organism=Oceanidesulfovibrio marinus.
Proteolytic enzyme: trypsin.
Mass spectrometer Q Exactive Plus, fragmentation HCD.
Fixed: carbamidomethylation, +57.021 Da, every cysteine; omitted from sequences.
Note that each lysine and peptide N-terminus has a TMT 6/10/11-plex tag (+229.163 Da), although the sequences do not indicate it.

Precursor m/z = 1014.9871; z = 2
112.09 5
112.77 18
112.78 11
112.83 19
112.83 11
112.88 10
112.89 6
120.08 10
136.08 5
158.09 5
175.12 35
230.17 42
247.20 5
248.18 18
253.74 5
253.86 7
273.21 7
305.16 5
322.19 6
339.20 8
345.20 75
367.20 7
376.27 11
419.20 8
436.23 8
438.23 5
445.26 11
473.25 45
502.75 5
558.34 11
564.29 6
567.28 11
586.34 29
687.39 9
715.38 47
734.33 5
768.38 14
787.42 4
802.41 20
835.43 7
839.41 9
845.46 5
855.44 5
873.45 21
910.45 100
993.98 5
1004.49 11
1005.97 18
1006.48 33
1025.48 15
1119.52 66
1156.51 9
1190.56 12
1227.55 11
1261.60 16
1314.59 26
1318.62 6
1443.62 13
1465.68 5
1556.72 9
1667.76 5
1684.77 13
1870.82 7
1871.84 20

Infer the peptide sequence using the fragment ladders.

At charge 2+, a precursor m/z of 1014.9871 gives a neutral mass of 2027.960 Da.

y series, C-terminal residue first, counted from water plus a proton (19.018):
y1 175.12: +156.10 = R
y2 322.19: +147.07 = F
y3 436.23: +114.04 = N
y4 564.29: +128.06 = Q
y6 768.38: +204.09 = a gap that could be F + G
y7 839.41: +71.03 = A
y8 910.45: +71.04 = A
y9 1025.48: +115.03 = D
y10 1156.51: +131.03 = M
y11 1227.55: +71.04 = A
y12 1314.59: +87.04 = S
y13 1443.62: +129.03 = E
y14 1556.72: +113.10 = L/I
y15 1684.77: +128.05 = Q
Spacing between the final y ion and MH+: 344.20 = D with the terminal +229.16

Stepping through the b ions from the N-terminus, beginning from a proton (1.007):
b1 345.20: +344.19 = D with the terminal +229.16
b2 473.25: +128.05 = Q
b3 586.34: +113.09 = L/I
b4 715.38: +129.04 = E
b5 802.41: +87.03 = S
b6 873.45: +71.04 = A
b7 1004.49: +131.04 = M
b8 1119.52: +115.03 = D
b9 1190.56: +71.04 = A
b10 1261.60: +71.04 = A
b11 1318.62: +57.02 = G
b12 1465.68: +147.06 = F

Spectrum assigned to DQLESAMDAAGFQNFR (calc. 2027.957 Da). The mass differences alone cannot distinguish L from I.

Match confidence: 99%
Annotated peaks:
mz,ion
175.12,y1
322.19,y2
436.23,y3
564.29,y4
768.38,y6
839.41,y7
910.45,y8
1025.48,y9
1156.51,y10
1227.55,y11
1314.59,y12
1443.62,y13
1556.72,y14
1684.77,y15
345.20,b1
473.25,b2
586.34,b3
715.38,b4
802.41,b5
873.45,b6
1004.49,b7
1119.52,b8
1190.56,b9
1261.60,b10
1318.62,b11
1465.68,b12
158.09,y1-NH3
305.16,y2-NH3
419.20,y3-NH3
1667.76,y15-NH3
855.44,b6-H2O
445.26,a2
558.34,a3
687.39,a4
845.46,a6
1005.97,precursor-H2O^2+
1006.48,precursor-NH3^2+
112.09,immonium R-NH3
120.08,immonium F
230.17,tag ion